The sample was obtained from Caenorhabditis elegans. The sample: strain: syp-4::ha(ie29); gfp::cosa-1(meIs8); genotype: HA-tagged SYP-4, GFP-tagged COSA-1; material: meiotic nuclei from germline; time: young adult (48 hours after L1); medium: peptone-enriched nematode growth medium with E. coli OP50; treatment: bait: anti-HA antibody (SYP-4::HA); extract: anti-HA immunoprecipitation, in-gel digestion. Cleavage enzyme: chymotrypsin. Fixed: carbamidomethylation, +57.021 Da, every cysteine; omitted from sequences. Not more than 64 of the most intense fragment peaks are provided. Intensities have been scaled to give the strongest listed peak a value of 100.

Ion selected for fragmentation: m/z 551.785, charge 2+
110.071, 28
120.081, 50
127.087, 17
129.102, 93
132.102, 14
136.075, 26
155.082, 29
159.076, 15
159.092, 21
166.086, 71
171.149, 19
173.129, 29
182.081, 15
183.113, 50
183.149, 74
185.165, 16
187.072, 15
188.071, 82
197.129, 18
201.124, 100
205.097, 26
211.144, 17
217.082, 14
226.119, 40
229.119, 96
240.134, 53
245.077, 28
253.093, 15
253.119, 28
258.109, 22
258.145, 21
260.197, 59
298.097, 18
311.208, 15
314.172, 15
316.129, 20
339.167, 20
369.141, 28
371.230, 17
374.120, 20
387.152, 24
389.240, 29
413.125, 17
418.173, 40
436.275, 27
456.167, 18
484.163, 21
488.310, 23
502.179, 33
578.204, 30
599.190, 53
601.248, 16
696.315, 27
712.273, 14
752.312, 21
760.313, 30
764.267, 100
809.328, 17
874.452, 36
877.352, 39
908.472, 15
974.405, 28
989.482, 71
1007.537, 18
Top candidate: LDEEQVEKL (99%)
Modifications: none
Chemical formula: C47H79N11O19
Calculated mass: 1101.5554 Da
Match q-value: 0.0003
Observed mass: 1101.555 Da
Stretches of unproven order: E3-Q5
Fragment ions: 132.102 y1 | 201.124 a2 | 229.119 b2 | 260.197 y2 | 369.141 internal EEQ-H2O | 371.230 y3-H2O | 374.120 internal DEE | 387.152 internal EEQ | 389.240 y3 | 488.310 y4 | 502.179 internal DEEQ | 696.315 b6-H2O | 874.452 y7 | 989.482 y8